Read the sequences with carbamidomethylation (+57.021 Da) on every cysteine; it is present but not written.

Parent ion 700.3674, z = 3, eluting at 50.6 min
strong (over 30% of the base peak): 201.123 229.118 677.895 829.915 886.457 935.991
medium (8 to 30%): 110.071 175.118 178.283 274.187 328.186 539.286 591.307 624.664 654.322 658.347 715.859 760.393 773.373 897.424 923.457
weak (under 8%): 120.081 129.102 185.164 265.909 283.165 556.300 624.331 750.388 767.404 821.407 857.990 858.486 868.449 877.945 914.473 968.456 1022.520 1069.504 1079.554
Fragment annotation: 110.071: imm(H); 175.118: y1; 201.123: a2; 229.118: b2; 274.187: y2; 328.186: b3; 539.286: b9 2+; 556.300: internal-RHVY; 591.307: y14 3+; 624.331: y15 3+; 624.664: y15 3+ iso1; 658.347: y10 2+; 715.859: y11 2+; 760.393: y6; 773.373: y12 2+; 821.407: y13-NH3 2+; 829.915: y13 2+; 877.945: y14-NH3 2+; 886.457: y14 2+; 923.457: y7; 935.991: y15 2+; 1022.520: y8
Interpretation: DLVIIDDRHVYTQQEVR (99%)
Modified residues: none; Molecular formula: C91H147N27O30; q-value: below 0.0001; Source protein: Polyphosphoinositide phosphatase (FIG4, Q92562); Taxon: Homo sapiens; Precursor neutral mass: 2098.080 Da; Order not fixed by the main ion series: D1-L2, R8-H9, T12-E15

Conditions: The sample was taken from Homo sapiens. Sample details: strain: U2OS; material: cells; genotype: overexpression of TMEM55B-GFP; extract: GFP immunoprecipitation, gel bands. The digestion used trypsin. Fragmentation was carried out by HCD, with Orbitrap Fusion Lumos as the instrument.